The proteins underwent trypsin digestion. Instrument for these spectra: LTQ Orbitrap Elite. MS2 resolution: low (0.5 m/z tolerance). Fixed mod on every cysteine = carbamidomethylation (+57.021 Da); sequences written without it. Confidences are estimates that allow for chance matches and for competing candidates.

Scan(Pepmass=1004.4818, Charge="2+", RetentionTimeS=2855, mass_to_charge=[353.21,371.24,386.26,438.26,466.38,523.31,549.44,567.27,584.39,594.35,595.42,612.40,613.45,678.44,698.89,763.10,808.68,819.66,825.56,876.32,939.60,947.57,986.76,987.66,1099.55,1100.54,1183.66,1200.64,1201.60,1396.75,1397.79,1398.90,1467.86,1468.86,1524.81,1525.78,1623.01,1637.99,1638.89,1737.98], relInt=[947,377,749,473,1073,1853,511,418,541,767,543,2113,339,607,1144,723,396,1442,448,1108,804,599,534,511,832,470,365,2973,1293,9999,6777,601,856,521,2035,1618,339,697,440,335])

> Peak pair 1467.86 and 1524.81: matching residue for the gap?
The gap is 56.95, which matches glycine (G), residue mass 57.02.

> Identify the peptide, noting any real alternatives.
#1 EQILGAPVTCNFEYNPR, 99%

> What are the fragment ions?
386.26: y3
549.44: y4
678.44: y5
825.56: y6
939.60: y7
1099.55: y8
1200.64: y9
1396.75: y11
698.89: y11^2
1467.86: y12
1524.81: y13
763.10: y13^2
1637.99: y14
819.66: y14^2
876.32: y15^2
371.24: b3
612.40: b6
808.68: b8
1183.66: b11
1623.01: b14
353.21: b3-H2O
466.38: b4-H2O
523.31: b5-H2O
594.35: b6-H2O
584.39: a6
613.45: b6 iso1
1100.54: y8 iso1
1201.60: y9 iso1
1397.79: y11 iso1
1468.86: y12 iso1
1525.78: y13 iso1
1638.89: y14 iso1

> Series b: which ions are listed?
b3, b6, b8, b11 and b14.

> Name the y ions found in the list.
y3, y4, y5, y6, y7, y8, y9, y11, y12, y13, y14 and y15.

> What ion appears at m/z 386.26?
m/z 386.26 = y3; the last 3 residues (NPR), charge 1+.